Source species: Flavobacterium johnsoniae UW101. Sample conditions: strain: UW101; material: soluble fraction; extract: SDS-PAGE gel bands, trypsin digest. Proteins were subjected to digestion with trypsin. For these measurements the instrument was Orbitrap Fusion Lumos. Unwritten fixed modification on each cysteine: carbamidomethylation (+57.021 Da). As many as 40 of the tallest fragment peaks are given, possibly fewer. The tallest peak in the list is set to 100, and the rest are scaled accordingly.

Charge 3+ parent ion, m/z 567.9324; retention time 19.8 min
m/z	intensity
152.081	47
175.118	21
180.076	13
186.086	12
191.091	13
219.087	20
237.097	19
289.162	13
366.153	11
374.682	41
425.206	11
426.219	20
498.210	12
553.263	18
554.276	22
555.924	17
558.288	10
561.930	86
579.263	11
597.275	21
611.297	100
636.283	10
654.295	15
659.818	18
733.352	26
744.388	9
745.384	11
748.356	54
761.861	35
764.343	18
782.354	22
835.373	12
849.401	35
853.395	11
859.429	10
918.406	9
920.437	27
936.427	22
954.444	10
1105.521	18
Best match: [Acetyl]-HGFGGVGQATHGQHNR (fairly confident)
Mods: acetylation on the N-terminus | Formula: C71H104N28O22 | Theoretical neutral mass: 1700.7880 Da | Intensity explained: 91% | Backbone bonds with an ion: 14 of 15 | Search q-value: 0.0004 | Stretches of unproven order: none
Identified fragments:
152.081	47	a1
175.118	21	y1
180.076	13	b1
186.086	12	internal GQ
191.091	13	n/a
219.087	20	b2-H2O
237.097	19	b2
289.162	13	y2
366.153	11	b3-H2O
374.682	41	y6++
425.206	11	y7++
426.219	20	y3
498.210	12	b5
553.263	18	y10++
554.276	22	y4
555.924	17	n/a
558.288	10	n/a
561.930	86	precursor-H2O+++
579.263	11	b6-H2O
597.275	21	b6
611.297	100	y5
636.283	10	b7-H2O
654.295	15	b7
659.818	18	y13++
733.352	26	y14++
744.388	9	n/a
745.384	11	n/a
748.356	54	y6
761.861	35	y15++
764.343	18	b15++
782.354	22	b8
835.373	12	b9-H2O
849.401	35	y7
853.395	11	b9
859.429	10	n/a
918.406	9	n/a
920.437	27	y8
936.427	22	b10-H2O
954.444	10	b10
1105.521	18	y10